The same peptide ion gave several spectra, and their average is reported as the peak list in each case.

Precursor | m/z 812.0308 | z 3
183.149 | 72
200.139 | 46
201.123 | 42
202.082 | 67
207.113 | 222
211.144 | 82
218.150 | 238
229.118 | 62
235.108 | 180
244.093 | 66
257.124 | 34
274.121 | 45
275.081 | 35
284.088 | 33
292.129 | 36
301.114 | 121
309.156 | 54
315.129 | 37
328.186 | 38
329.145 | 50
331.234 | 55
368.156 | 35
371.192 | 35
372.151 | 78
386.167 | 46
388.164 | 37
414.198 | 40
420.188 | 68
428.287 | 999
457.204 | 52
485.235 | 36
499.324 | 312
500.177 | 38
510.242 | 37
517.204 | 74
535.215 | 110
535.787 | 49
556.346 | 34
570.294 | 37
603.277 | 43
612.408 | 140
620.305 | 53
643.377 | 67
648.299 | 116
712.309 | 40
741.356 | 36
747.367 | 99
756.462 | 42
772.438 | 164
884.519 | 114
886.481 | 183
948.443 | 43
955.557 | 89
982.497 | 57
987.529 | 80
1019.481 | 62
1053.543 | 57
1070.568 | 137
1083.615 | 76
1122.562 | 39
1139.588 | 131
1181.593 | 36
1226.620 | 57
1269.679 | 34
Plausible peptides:
1) YAGQDIVSNASC(cam)T(ph)TNC(cam)LAPLAK (prob. 70%)
2) YAGQDIVSNAS(ph)C(cam)TTNC(cam)LAPLAK (prob. 25%)
3) YAGQDIVSNASC(cam)TT(ph)NC(cam)LAPLAK (prob. 5%)
Protein match: Glyceraldehyde-3-phosphate dehydrogenase A (gapA, P0A9B2)
Peak annotations for the leading candidate:
183.149 internal PL-CO
200.139 y2-H2O
201.123 y2-NH3
202.082 internal SN
207.113 a2
211.144 internal PL
218.150 y2
229.118 internal DI
235.108 b2
244.093 internal QD
257.124 internal AGQ
274.121 b3-H2O
275.081 internal NC(cam)
292.129 b3
301.114 internal GQD
328.186 internal DIV
331.234 y3
372.151 internal AGQD
388.164 internal NC(cam)L
414.198 internal GQDI
420.188 b4
428.287 y4
499.324 y5
517.204 b5-H2O
535.215 b5
535.787 y10-H3PO4^2+
612.408 y6
620.305 a6
648.299 b6
747.367 b7
772.438 y7
886.481 y8
948.443 b9
987.529 y9
1019.481 b10
1070.568 y10-H3PO4

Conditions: Sample organism: Escherichia coli. Fragment ions were generated by HCD.